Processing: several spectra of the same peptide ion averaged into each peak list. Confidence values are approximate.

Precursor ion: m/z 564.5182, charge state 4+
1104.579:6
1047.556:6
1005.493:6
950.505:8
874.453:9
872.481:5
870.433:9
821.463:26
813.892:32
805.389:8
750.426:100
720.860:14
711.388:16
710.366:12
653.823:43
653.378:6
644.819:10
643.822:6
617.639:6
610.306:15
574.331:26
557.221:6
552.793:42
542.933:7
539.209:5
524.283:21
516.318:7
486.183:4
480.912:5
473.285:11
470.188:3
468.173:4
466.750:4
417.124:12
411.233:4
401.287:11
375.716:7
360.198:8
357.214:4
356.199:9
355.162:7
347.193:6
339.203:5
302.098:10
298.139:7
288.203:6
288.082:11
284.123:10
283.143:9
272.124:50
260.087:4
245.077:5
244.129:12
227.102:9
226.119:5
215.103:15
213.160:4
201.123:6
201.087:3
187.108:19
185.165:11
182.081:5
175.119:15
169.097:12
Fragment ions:
b3 272.124
y14^2 813.892
y5 574.331
a2 187.108
y6 711.388
b2 215.103
y1 175.119
y12^2 720.860
internal DGDE 417.124
a3 244.129
internal DGD 288.082
y4 473.285
internal GDE 302.098
y15^2 870.433
y6^2 356.199
y7 874.453
y3 360.198
y14-NH3^2 805.389
y14^3 542.933
y11-NH3^2 643.822
y8 1005.493
y6-H2O^2 347.193
y12^3 480.912
First choice: VDGDEIGEHQGLMYHTLGQR
Probability: 99%
Other contenders: none
Mods: none
Molecular formula: C95H147N29O33S
Calculated monoisotopic mass: 2254.0437 Da
Share of listed intensity explained: 40%
Protein match: tRNA-specific 2-thiouridylase MnmA (mnmA, P25745)
Protein's organism: Escherichia coli
Residues whose order the peaks leave open: V1-D2, D4-E5, G7-E8, H9-L12, G18-Q19

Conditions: Organism(s): Escherichia coli. The fragmentation method was HCD.